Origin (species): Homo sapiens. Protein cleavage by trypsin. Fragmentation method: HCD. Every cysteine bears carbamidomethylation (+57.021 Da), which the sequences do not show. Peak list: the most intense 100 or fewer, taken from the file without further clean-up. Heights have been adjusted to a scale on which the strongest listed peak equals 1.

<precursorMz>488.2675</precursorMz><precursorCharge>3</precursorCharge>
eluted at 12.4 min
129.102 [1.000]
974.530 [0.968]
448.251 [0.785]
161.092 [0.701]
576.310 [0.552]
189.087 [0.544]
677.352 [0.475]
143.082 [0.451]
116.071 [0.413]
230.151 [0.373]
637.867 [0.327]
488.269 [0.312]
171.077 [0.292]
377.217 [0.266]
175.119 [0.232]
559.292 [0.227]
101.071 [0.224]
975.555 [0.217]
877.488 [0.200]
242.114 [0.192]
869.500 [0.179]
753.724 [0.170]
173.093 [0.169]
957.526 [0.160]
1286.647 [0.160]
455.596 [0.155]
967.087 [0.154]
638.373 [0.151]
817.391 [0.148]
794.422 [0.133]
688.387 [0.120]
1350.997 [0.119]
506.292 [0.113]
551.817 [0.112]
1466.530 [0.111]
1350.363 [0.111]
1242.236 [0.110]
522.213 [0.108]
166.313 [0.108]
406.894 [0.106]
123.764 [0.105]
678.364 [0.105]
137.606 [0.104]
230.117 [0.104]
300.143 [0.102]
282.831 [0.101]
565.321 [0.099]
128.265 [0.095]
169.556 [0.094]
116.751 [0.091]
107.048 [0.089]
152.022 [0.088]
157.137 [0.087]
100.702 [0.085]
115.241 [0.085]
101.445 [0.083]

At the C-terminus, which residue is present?
Arginine (R)

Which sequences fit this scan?
1) STATKPTVTQATTR, confident

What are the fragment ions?
y1: 175.119
y3: 377.217
y4: 448.251
y5: 576.310
y6: 677.352
y8: 877.488
y9: 974.530
y10^2+: 551.817
y12^2+: 637.867
y13^2+: 688.387
b2: 189.087
y5-NH3: 559.292
b2-H2O: 171.077
b3-H2O: 242.114
a2: 161.092
precursor^3+: 488.269
int. TA: 173.093
int. TQ: 230.117
int. TK: 230.151
imm. Q: 101.071
y12^2+ 13C: 638.373

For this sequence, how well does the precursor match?
Against the calculated m/z of 488.2669, the error is +1.3 ppm.

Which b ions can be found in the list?
b2.

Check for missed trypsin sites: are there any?
There are none.

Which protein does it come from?
Mucin-6 (MUC6, Q6W4X9), residues 1294 to 1307.